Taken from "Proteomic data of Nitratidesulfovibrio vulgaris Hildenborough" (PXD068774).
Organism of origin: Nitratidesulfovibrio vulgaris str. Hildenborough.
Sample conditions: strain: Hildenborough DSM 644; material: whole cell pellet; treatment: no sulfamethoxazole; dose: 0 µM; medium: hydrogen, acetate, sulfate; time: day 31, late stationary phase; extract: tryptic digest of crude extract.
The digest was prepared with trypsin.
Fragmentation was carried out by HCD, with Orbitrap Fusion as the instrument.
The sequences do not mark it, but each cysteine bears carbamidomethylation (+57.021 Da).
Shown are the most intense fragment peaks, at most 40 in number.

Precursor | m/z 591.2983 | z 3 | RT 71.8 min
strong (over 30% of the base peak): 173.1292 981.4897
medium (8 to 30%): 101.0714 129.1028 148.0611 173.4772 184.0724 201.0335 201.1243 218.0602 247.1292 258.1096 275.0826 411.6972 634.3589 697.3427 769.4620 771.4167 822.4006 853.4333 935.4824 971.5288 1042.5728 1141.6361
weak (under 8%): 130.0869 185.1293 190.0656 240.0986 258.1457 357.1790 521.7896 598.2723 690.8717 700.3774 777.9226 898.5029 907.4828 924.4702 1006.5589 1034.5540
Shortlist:
- GCGVEQVATVHPYNLK (90%)
Calculated monoisotopic mass: 1770.8723 Da
Error: +0.4 ppm
Bond coverage: 7 of 15
Protein match: Indolepyruvate oxidoreductase subunit IorA (DVU_1951, Q72AP1)
Taxon: Nitratidesulfovibrio vulgaris
Observed mass: 1770.873 Da
Matched peaks:
634.3589,y5
771.4167,y6 +H
971.5288,y8 +TV
1042.5728,y9 +A
521.7896,y9++
1141.6361,y10 +V
777.9226,y14++
218.0602,b2 +GC
275.0826,b3 +G
129.1028,y1-H2O
130.0869,y1-NH3
690.8717,y12-H2O++
190.0656,a2
357.1790,internal VEQ
101.0714,imm. Q